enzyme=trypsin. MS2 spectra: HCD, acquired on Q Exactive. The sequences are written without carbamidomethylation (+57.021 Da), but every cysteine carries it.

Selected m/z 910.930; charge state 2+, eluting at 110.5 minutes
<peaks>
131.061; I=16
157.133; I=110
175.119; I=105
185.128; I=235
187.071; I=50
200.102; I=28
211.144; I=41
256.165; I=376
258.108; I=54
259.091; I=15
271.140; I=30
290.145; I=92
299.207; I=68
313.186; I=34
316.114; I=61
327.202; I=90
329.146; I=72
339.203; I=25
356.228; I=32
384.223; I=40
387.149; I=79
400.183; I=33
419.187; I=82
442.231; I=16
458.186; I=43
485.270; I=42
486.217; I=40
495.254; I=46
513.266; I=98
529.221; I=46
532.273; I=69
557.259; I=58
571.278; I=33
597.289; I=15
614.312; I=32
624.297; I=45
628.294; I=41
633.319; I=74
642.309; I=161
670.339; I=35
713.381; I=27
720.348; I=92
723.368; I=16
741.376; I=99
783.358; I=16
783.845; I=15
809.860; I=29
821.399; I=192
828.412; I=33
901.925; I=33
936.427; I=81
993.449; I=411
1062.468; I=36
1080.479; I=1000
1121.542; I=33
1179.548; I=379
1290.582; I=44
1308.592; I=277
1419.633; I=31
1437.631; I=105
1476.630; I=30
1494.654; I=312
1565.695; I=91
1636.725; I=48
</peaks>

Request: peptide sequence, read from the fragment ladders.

Precursor (2+) at m/z 910.930: neutral mass 1819.845 Da.

Stepping through the y ions from the C-terminus, beginning from water plus a proton (19.018):
y1 175.119: +156.101 = R
y2 290.145: +115.026 = D
y3 419.187: +129.042 = E
y4 532.273: +113.086 = L/I
y5 633.319: +101.046 = T
y6 720.348: +87.029 = S
y7 821.399: +101.051 = T
y8 936.427: +115.028 = D
y9 993.449: +57.022 = G
y10 1080.479: +87.030 = S
y11 1179.548: +99.069 = V
y12 1308.592: +129.044 = E
y13 1437.631: +129.039 = a mass that would fit E
y14 1494.654: +57.023 = G
y15 1565.695: +71.041 = A
y16 1636.725: +71.030 = A
Interval from the last y ion to the full peptide (MH+): 184.13 = a gap that could be A + L/I

Start at 1.007 (a proton) and follow the b series from the N-terminus:
b2 185.128: +184.121 = a gap that could be A + L/I
b3 256.165: +71.037 = A
b4 327.202: +71.037 = A
b5 384.223: +57.021 = G
b6 513.266: +129.043 = a mass that would fit E
b7 642.309: +129.043 = E
b8 741.376: +99.067 = V
b9 828.412: +87.036 = S

These steps get as far as {184.121}AAG{129.043}EVSGDTSTLEDR, leaving the gaps open. Read L as L or I.

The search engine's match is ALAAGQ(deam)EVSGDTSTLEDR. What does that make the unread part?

184.121 = AL (calculated 184.121)
129.043 = Q(deam) (calculated 129.043)
Whole peptide: calculated 1819.844 Da, measured 1819.845.

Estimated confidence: 0.99
Peak assignments:
ion	m/z
a_2	157.13
y_1	175.12
b_2	185.13
int. GQ(deam)	187.07
int. AAG	200.10
b_3	256.17
int. AGQ(deam)	258.11
int. Q(deam)E	259.09
y_2	290.15
a_4	299.21
int. LAAG	313.19
int. GQ(deam)E	316.11
b_4	327.20
int. AAGQ(deam)	329.15
a_5	356.23
b_5	384.22
int. AGQ(deam)E	387.15
y_3	419.19
a_6	485.27
b_6-H2O	495.25
b_6	513.27
y_4	532.27
a_7	614.31
b_7-H2O	624.30
y_5	633.32
b_7	642.31
a_8	713.38
y_6	720.35
b_8-H2O	723.37
b_8	741.38
y_16-H2O^2	809.86
y_7	821.40
b_9	828.41
p-H2O^2	901.93
y_8	936.43
y_9	993.45
y_10-H2O	1062.47
y_10	1080.48
y_11	1179.55
y_12-H2O	1290.58
y_12	1308.59
y_13-H2O	1419.63
y_13	1437.63
y_14-H2O	1476.63
y_14	1494.65
y_15	1565.70
y_16	1636.73